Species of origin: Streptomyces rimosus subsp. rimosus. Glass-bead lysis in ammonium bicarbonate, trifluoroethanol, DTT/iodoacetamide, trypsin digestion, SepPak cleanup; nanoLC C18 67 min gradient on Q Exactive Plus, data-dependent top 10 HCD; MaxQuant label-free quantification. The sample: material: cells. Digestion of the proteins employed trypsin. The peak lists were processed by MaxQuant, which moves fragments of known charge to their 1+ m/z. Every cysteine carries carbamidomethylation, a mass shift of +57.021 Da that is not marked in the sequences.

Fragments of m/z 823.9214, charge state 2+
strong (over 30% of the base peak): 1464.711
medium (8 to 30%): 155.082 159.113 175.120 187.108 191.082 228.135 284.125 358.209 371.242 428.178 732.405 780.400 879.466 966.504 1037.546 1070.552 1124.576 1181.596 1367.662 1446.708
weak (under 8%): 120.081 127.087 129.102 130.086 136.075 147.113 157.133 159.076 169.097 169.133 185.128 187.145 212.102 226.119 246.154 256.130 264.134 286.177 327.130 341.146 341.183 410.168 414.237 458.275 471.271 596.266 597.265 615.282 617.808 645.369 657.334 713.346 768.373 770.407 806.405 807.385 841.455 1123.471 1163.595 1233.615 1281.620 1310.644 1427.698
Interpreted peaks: 147.113 [y_1 +K]; 358.209 [y_3 +PN]; 1070.552 [y_10]; 1233.615 [y_11 +Y]; 780.400 [y_14 2+ +VVQ]; 187.108 [b_2 +SV]; 286.177 [b_3 +V]; 414.237 [b_4 +Q]; 129.102 [y_1-H2O]; 130.086 [y_1-NH3]; 341.183 [y_3-NH3]; 169.097 [b_2-H2O]; 159.113 [a_2]; 327.130 [internal PND]; 428.178 [internal PNDT]; 136.075 [Imm-Y]
Interpretation: SVVQYPNDTSVVPNK
Assignment confidence: firm
Not ruled out: none in contention
Modifications: none
Formula: C72H115N19O25
Calculated mass: 1645.8312 Da
Precursor error: -1.8 ppm
Share of listed intensity explained: 25%
Bond coverage: 7 of 14
Protein: Ribonuclease YeeF (yeeF, A0ABY3ZEV7)
Taxon: Streptomyces rimosus
Observed mass: 1645.828 Da
Order not fixed by the main ion series: P6-V12, P13-N14